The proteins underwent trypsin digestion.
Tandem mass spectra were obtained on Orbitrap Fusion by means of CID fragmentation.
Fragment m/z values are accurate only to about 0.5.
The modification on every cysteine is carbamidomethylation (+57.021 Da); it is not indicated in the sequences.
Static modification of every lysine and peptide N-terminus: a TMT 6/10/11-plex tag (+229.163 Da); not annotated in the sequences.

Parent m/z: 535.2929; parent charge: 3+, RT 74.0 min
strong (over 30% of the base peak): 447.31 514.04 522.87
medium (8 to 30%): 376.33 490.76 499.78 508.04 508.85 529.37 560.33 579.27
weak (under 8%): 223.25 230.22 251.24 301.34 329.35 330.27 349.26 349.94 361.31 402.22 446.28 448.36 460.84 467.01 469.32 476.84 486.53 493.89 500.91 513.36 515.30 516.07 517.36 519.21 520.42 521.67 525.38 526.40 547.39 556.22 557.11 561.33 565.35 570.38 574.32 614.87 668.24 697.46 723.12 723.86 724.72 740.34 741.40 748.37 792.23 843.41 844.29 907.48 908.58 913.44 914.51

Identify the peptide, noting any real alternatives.
ACLM[Oxidation]ADHIAK - firm

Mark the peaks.
301.34 b1 | 349.26 y4++ | 376.33 y1 | 447.31 y2 | 448.36 y2 isotope | 514.04 b7-H2O++ | 522.87 b7++ | 529.37 precursor-H2O+++ | 560.33 y3 | 561.33 y3 isotope | 579.27 b8++ | 614.87 b9++ | 907.48 b6 | 908.58 b6 isotope

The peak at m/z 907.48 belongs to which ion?
What appears at m/z 907.48 is b6, namely the first 6 residues (ACLMAD), charge 1+.

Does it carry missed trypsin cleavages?
None.